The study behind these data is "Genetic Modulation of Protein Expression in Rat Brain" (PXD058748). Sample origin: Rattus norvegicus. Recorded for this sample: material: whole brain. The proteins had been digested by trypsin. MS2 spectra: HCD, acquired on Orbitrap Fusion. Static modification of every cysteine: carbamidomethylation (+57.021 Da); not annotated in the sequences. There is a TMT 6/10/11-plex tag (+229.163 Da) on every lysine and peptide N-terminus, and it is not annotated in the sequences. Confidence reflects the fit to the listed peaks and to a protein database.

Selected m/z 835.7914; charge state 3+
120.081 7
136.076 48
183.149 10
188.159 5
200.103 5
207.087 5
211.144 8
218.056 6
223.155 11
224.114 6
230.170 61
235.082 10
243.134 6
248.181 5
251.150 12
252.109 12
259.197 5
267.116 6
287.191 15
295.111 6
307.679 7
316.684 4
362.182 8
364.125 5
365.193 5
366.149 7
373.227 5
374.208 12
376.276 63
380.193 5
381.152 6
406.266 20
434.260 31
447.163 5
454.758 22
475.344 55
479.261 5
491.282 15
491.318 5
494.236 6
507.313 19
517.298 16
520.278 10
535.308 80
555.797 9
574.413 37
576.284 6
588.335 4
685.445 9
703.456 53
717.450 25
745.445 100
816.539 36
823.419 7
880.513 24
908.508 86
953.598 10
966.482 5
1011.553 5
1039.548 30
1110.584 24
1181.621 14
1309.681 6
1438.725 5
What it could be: {"GFTPLYMAAQENHLEVVK": "confident"}
Mods: only the fixed ones
Formula: C109[13C]8H183N25[15N]2O31S
Calculated mass: 2504.3503 Da
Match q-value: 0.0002
Source protein: Ankyrin 1 (Ank1, A0A8I5ZJ94)
Residues: 144-161
Neutral mass: 2504.352 Da
Fragment matches:
- Imm-F, 120.081
- Imm-Y, 136.076
- internal PL-CO, 183.149
- internal AQ, 200.103
- internal PL, 211.144
- internal HL-CO, 223.155
- internal NH-CO, 224.114
- tag ion, 230.170
- internal LE, 243.134
- internal HL, 251.150
- internal NH, 252.109
- a1, 259.197
- internal YM-CO, 267.116
- b1, 287.191
- internal YM, 295.111
- internal HLE-H2O, 362.182
- internal NHL, 365.193
- internal YMA, 366.149
- internal PLY, 374.208
- y1, 376.276
- internal HLE, 380.193
- internal ENH, 381.152
- a2, 406.266
- b2, 434.260
- y2, 475.344
- internal HLEV, 479.261
- internal ENHL, 494.236
- a3, 507.313
- b3-H2O, 517.298
- b3, 535.308
- y3, 574.413
- internal PLYMA, 576.284
- y4-H2O, 685.445
- y4, 703.456
- a5, 717.450
- b5, 745.445
- y5, 816.539
- a6, 880.513
- b6, 908.508
- y6, 953.598
- b15++, 966.482
- a7, 1011.553
- b7, 1039.548
- b8, 1110.584
- b9, 1181.621
- b10, 1309.681
- b11, 1438.725